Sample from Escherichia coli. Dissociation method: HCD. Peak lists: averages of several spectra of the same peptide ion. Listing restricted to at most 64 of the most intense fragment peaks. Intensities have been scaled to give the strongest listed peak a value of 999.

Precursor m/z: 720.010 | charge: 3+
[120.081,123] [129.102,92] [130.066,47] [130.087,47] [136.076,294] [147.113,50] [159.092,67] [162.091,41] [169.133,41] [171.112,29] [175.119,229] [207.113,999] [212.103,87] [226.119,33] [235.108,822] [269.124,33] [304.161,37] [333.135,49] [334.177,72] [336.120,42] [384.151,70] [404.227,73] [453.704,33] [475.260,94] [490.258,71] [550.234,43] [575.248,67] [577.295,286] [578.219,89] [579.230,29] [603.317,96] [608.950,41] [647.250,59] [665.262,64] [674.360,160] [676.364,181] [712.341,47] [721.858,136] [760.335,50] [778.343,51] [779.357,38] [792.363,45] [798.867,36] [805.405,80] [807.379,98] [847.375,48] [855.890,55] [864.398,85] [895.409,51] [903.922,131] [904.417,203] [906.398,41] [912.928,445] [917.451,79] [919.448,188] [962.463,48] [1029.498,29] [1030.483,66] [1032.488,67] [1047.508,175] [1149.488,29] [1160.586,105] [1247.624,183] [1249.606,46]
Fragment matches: 175.119 y1 | 304.161 y2 | 490.258 y4 | 577.295 y5 | 676.364 y6 | 805.405 y7 | 919.448 y8 | 1047.508 y9 | 1160.586 y10 | 1247.624 y11 | 807.379 y15++ | 864.398 y16++ | 912.928 y17++ | 608.950 y17+++ | 962.463 y18++ | 235.108 b2 | 334.177 b3 | 1029.498 y9-H2O | 1030.483 y9-NH3 | 798.867 y15-NH3++ | 855.890 y16-NH3++ | 903.922 y17-H2O++ | 904.417 y17-NH3++ | 207.113 a2 | 212.103 int. PN | 269.124 int. PNG | 384.151 int. PNGD | 120.081 imm F
Sequence: SFVPNGDGHSIQNEVSSVER (confident)
PTMs: none
Chemical formula: C90H140N28O34
Calculated monoisotopic mass: 2157.0087 Da
Explained intensity: 68%